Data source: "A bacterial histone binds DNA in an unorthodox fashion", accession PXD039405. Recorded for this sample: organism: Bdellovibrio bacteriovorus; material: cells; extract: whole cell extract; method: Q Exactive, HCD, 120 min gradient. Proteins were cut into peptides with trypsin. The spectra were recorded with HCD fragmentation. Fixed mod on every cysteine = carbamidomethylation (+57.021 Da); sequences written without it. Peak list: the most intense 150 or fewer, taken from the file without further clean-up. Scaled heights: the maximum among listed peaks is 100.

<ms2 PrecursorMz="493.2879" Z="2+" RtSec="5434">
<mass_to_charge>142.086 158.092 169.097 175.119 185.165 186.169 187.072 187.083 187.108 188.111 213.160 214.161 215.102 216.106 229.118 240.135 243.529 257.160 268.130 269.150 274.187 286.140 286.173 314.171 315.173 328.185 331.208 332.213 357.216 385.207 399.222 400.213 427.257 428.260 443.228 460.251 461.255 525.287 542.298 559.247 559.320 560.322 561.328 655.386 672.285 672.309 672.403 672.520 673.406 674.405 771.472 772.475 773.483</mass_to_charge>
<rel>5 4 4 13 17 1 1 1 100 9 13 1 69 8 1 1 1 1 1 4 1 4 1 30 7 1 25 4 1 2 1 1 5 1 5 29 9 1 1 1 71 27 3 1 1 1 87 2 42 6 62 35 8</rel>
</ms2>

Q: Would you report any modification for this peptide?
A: No, nothing to report.

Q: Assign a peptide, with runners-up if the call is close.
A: DVVLVEGVR 99%

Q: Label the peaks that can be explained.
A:
158.092 → y1-NH3
175.119 → y1
185.165 → internal VL-CO
186.169 → internal VL-CO 13C
187.072 → internal EG
187.108 → a2
188.111 → a2 13C
213.160 → internal VL
214.161 → internal VL 13C
215.102 → b2
216.106 → b2 13C
229.118 → internal VE
257.160 → y2-NH3
268.130 → internal VEG-H2O
274.187 → y2
286.140 → internal VEG
286.173 → a3
314.171 → b3
315.173 → b3 13C
331.208 → y3
332.213 → y3 13C
385.207 → internal VEGV
399.222 → internal LVEG
427.257 → b4
428.260 → b4 13C
443.228 → y4-NH3
460.251 → y4
461.255 → y4 13C
542.298 → y5-NH3
559.320 → y5
560.322 → y5 13C
561.328 → y5 13C2
672.403 → y6
673.406 → y6 13C
674.405 → y6 13C2
771.472 → y7
772.475 → y7 13C
773.483 → y7 13C2

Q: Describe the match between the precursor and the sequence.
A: By calculation the m/z is 493.2875, which means an error of +0.9 ppm.